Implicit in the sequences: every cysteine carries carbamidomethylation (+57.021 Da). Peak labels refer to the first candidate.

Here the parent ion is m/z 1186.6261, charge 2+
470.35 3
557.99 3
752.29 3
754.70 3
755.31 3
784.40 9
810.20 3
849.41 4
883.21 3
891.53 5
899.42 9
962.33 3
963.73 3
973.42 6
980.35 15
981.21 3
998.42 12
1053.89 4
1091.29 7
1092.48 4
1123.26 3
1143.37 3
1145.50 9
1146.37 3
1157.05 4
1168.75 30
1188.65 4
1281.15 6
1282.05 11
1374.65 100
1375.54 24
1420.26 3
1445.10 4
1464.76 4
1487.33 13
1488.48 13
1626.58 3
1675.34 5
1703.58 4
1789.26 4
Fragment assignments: 784.40 [b7]; 891.53 [y7]; 980.35 [b9-H2O]; 981.21 [b9-H2O 13C]; 998.42 [b9]; 1091.29 [y9]; 1092.48 [y9 13C]; 1374.65 [y12]; 1375.54 [y12 13C]; 1464.76 [b14-NH3]
Best candidate: DLEILISTLPSVSLVEETEER [strong, 90%]
Modifications: none; Elemental formula: C103H174N24O39; Monoisotopic mass: 2371.2370 Da; Precursor mass error: +0.3 ppm; Explained intensity: 52%; Cleavages seen: 4 of 20; Protein's organism: Homo sapiens; Measured neutral mass: 2371.238 Da; Order not shown by the fragments: D1-S7, T8-L9, P10-V12, S13-L14, V15-R21

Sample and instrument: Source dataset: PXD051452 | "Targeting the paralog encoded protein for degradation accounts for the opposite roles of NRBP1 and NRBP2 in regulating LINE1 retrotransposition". Material from Homo sapiens was analysed. The study asks how the paralogous pseudokinases NRBP1 and NRBP2 regulate LINE1 retrotransposition. Endogenous NRBP1/2 was immunoprecipitated from MCF-7 cells with an antibody recognising both proteins and compared with a normal rabbit IgG control, in three replicates, to define the interactome. Sample details: strain: MCF-7; material: cells; extract: immunoprecipitate, in-gel trypsin digest. Peptides were produced with trypsin as the protease. Expect fragment mass errors of up to 0.5 m/z.